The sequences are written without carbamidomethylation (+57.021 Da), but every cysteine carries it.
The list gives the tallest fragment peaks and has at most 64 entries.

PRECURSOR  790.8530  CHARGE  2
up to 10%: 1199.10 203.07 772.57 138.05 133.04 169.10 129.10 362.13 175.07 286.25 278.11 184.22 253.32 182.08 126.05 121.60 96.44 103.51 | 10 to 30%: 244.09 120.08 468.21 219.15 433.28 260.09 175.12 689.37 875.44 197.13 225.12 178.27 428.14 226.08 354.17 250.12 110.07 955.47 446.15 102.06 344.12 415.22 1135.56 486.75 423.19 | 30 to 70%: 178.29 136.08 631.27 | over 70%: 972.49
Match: SDGADYPGECQLLR
Certainty: confident, 99%
Other candidates: none
Modified residues: only the fixed ones | Molecular formula: C65H101N19O25S | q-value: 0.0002 | Observed mass: 1579.691 Da | Order not shown by the fragments: S1-D2, A4-D5, G8-E9, C10-L13
Assignments:
102.06 immonium E
133.04 immonium C(cam)
136.08 immonium Y
175.07 a2
175.12 y1
203.07 b2
244.09 internal DGA
260.09 b3
428.14 b5-H2O
446.15 b5
486.75 y8²⁺
689.37 y5
875.44 y7
955.47 y8-NH3
972.49 y8
1135.56 y9

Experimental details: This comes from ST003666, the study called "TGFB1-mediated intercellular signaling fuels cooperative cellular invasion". organism=Homo sapiens. Experimental condition: material: conditioned medium; strain: follower subpopulation. Digested with trypsin. MS instrument: Thermo Orbitrap Fusion Lumos Tribrid | fragmentation: HCD.